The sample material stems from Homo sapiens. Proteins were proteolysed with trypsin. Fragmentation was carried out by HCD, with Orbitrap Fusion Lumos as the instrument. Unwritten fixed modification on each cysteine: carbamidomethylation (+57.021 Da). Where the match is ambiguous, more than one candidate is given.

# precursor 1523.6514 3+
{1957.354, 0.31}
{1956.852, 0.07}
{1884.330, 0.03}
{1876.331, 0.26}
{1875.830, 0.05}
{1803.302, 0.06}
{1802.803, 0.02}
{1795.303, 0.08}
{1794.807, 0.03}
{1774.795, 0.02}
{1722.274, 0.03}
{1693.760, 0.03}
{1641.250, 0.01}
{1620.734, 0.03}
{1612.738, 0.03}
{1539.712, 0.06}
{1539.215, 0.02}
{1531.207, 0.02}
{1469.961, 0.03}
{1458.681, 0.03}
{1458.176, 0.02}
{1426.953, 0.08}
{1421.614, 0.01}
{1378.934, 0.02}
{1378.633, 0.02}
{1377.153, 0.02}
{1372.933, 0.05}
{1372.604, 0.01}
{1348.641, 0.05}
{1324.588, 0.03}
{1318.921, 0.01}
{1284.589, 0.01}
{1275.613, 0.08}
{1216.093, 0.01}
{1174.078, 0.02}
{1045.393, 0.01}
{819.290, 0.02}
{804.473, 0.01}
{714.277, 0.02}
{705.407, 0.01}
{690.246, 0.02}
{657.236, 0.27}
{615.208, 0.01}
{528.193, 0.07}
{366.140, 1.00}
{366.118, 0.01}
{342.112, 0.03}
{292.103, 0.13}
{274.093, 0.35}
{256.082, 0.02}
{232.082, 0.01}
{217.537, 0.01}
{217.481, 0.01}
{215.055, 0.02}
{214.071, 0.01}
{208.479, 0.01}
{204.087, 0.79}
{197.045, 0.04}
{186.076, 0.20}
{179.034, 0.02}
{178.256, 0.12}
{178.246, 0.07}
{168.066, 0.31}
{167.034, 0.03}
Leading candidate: LAGKPTHVN[+2221.7878]VSVVMAEVDGTCY
Probability correct: 90%
Elemental formula: C186H302N32O95S2 | Calculated mass: 4567.9226 Da | Bonds covered: 6 of 21 | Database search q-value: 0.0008 | Measured neutral mass: 4567.932 Da | Stretches of unproven order: L1-H7, N9-V13, M14-E16, D18-T20, C21-Y22
Fragment annotation: ox HexNAc-2H2O (168.066), ox HexNAc-H2O (186.076), ox HexNAc (204.087), ox NeuAc-H2O (274.093), ox NeuAc (292.103), y2 (342.112), ox HexHexNAc (366.140), ox Hex2HexNAc (528.193), y5 (615.208), ox HexHexNAcNeuAc (657.236), b7 (705.407), y6 (714.277), b8 (804.473), y9 (1045.393), Y0^2 (1174.078), Y1^2 (1275.613), Y1+Fuc^2 (1348.641), Y2^2 (1377.153), Y3^2 (1458.176), Y3^2 13C (1458.681), Y4^2 (1539.215), Y4^2 13C (1539.712)